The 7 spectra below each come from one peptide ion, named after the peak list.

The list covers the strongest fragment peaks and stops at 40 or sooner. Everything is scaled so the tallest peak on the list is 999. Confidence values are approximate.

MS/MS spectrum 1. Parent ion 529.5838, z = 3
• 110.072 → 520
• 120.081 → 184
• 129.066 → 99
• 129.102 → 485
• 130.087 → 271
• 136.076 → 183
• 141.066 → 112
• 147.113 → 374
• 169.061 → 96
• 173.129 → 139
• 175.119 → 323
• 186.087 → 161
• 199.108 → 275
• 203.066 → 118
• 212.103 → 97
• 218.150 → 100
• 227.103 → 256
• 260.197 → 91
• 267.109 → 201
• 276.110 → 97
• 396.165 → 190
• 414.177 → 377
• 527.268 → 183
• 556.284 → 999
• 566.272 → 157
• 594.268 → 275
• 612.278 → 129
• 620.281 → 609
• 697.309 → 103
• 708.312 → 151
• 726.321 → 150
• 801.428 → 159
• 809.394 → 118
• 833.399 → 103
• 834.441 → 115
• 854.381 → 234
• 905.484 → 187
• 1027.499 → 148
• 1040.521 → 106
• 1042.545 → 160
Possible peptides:
1. HEFPTNQLPSNM(+15.99)R: very strong
Molecular formula: C67H103N21O22S; Calculated mass: 1585.7307 Da; Share of listed intensity explained: 49%; Stretches of unproven order: H1-E2, P4-T5, P9-M12
Matched peaks: 110.072 imm H, 120.081 imm F, 175.119 y1, 267.109 b2, 396.165 b3-H2O, 414.177 b3, 556.284 y5-CH4SO, 594.268 b5-H2O, 612.278 b5, 620.281 y5, 708.312 b6-H2O, 726.321 b6, 854.381 b7

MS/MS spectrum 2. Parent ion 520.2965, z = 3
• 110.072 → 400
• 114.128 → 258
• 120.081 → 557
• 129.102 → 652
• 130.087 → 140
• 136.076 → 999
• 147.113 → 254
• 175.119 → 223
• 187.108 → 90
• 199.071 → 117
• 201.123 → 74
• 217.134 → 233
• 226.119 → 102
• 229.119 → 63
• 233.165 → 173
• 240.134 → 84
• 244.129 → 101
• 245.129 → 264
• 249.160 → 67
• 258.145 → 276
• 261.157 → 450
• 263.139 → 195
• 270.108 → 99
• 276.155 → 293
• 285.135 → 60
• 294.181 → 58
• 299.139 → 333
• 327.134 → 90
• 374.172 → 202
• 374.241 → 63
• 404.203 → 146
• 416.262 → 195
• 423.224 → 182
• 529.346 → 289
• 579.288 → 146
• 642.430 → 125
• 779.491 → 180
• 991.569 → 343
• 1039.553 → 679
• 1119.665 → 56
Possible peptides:
1. YYLKPDHLIGALR: very strong
Molecular formula: C74H115N19O18; Calculated mass: 1557.8667 Da; Share of listed intensity explained: 35%; Protein match: SFRICE_021207 (SFRICE_021207, A0A2H1VS02); Stretches of unproven order: P5-D6, G10-L12
Matched peaks: 110.072 imm H, 136.076 imm Y, 175.119 y1, 299.139 a2, 327.134 b2, 416.262 y4, 529.346 y5, 642.430 y6, 779.491 y7, 991.569 y9, 1119.665 y10

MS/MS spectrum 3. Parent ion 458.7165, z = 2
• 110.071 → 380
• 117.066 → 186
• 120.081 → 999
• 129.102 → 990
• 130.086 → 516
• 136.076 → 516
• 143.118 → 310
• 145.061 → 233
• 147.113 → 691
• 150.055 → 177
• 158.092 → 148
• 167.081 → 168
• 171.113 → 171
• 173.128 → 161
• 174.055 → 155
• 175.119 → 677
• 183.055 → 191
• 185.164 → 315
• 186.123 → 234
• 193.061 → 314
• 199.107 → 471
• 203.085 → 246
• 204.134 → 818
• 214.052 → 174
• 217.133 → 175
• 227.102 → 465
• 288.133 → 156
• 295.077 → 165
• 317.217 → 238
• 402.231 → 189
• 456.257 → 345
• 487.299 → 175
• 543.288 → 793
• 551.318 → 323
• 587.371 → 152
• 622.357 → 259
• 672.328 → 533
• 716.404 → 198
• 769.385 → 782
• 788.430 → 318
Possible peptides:
1. M(+15.99)M(+15.99)ASFIGK: very strong
Molecular formula: C39H65N9O12S2; Calculated mass: 915.4194 Da; Share of listed intensity explained: 41%; Stretches of unproven order: S4-F5
Matched peaks: 120.081 imm F, 129.102 y1-H2O, 130.086 y1-NH3, 147.113 y1, 186.123 y2-H2O, 204.134 y2, 295.077 b2, 317.217 y3, 551.318 y5, 622.357 y6, 769.385 y7

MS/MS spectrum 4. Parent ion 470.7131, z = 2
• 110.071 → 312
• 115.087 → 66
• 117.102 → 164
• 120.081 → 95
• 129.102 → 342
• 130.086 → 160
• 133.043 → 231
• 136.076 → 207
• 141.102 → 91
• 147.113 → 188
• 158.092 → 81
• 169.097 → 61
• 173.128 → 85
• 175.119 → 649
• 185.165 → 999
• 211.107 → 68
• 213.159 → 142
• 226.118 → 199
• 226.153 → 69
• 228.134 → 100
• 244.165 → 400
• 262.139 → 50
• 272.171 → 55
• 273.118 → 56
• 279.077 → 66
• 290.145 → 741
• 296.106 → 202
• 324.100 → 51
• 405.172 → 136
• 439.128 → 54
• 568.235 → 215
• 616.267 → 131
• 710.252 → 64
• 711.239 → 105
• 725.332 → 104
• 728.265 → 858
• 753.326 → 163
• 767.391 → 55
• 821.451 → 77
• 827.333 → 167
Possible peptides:
1. LVC(+57.02)YDDR: very strong
Molecular formula: C39H61N11O14S; Calculated mass: 939.4120 Da; Share of listed intensity explained: 61%; Stretches of unproven order: none
Matched peaks: 133.043 imm C(cam), 136.076 imm Y, 158.092 y1-NH3, 175.119 y1, 185.165 a2, 213.159 b2, 273.118 y2-NH3, 290.145 y2, 296.106 internal C(+57.02)Y-CO, 324.100 internal C(+57.02)Y, 405.172 y3, 439.128 internal C(+57.02)YD, 568.235 y4, 710.252 y5-H2O, 711.239 y5-NH3, 728.265 y5, 827.333 y6

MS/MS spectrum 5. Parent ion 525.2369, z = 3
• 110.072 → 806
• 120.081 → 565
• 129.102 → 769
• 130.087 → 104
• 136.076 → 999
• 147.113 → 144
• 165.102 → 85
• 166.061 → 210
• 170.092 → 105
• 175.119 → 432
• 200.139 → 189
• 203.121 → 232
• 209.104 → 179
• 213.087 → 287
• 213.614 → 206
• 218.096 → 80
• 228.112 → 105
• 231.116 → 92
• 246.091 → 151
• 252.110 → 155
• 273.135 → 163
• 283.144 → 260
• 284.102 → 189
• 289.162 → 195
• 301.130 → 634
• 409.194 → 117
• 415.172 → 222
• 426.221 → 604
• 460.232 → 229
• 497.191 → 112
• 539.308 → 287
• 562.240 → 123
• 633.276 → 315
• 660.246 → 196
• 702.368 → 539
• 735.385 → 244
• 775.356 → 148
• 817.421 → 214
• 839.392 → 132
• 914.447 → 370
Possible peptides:
1. YHNMNPDYIHNR: very strong
Molecular formula: C68H96N22O20S; Calculated mass: 1572.6892 Da; Share of listed intensity explained: 56%; Stretches of unproven order: Y1-H2, M4-N5, P6-D7
Matched peaks: 110.072 imm H, 136.076 imm Y, 175.119 y1, 213.087 internal PD, 213.614 y3²⁺, 218.096 internal NM-CO, 246.091 internal NM, 252.110 internal HN, 273.135 a2, 289.162 y2, 301.130 b2, 415.172 b3, 426.221 y3, 497.191 internal HNMN, 539.308 y4, 702.368 y5, 914.447 y7

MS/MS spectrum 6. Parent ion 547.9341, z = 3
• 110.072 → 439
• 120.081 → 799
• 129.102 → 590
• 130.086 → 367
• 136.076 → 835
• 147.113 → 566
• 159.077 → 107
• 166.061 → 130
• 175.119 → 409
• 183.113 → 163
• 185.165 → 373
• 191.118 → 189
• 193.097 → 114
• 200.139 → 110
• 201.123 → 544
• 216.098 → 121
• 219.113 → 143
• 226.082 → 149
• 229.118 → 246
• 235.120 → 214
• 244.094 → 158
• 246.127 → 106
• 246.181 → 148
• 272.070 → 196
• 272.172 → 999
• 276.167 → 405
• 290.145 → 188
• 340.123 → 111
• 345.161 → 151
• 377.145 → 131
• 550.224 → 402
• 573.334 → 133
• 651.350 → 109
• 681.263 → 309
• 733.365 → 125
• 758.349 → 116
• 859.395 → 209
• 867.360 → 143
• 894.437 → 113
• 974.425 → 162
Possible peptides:
1. QNNVIVDTHDDMLK: strong
Molecular formula: C68H112N20O25S; Calculated mass: 1640.7828 Da; Share of listed intensity explained: 26%; Stretches of unproven order: Q1-V6, H9-L13
Matched peaks: 110.072 imm H, 129.102 y1-H2O, 130.086 y1-NH3, 147.113 y1, 226.082 b2-NH3, 340.123 b3-NH3, 651.350 b6-NH3, 758.349 y6, 859.395 y7, 974.425 y8

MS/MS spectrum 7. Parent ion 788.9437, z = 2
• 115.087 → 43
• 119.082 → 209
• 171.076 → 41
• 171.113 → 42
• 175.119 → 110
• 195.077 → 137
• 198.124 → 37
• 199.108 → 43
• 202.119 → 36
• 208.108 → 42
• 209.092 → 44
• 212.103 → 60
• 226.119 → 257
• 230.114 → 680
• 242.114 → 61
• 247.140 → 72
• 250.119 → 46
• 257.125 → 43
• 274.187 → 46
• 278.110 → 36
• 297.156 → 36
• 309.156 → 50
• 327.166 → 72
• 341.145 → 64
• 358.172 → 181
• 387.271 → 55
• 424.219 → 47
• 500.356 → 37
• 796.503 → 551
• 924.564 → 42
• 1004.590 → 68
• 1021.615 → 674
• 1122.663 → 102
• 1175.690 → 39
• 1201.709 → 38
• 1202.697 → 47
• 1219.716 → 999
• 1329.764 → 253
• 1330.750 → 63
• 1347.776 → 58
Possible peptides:
1. TQQPTPQPAQIIVR: very strong
Molecular formula: C69H117N21O21; Calculated mass: 1575.8733 Da; Share of listed intensity explained: 86%; Protein match: SFRICE_003530 (LOC118262696, A0A2H1V8H9); Stretches of unproven order: T1-Q2, P8-Q10
Matched peaks: 171.113 internal PT-CO, 175.119 y1, 198.124 internal QP-CO, 199.108 internal PT, 202.119 a2, 212.103 b2-H2O, 226.119 internal QP, 230.114 b2, 257.125 internal QQ, 274.187 y2, 297.156 internal QPA, 309.156 internal QPT-H2O, 327.166 internal QPT, 341.145 b3-NH3, 358.172 b3, 387.271 y3, 424.219 internal QPTP, 500.356 y4, 796.503 y7, 924.564 y8, 1004.590 y9-NH3, 1021.615 y9, 1122.663 y10, 1201.709 y11-H2O, 1202.697 y11-NH3, 1219.716 y11, 1329.764 y12-H2O, 1330.750 y12-NH3, 1347.776 y12

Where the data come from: Organisms in this study: Spodoptera frugiperda and Trichoplusia ni. For digestion, trypsin was used. Multiply charged fragments may be listed at their singly charged m/z, since the data were charge-deconvoluted.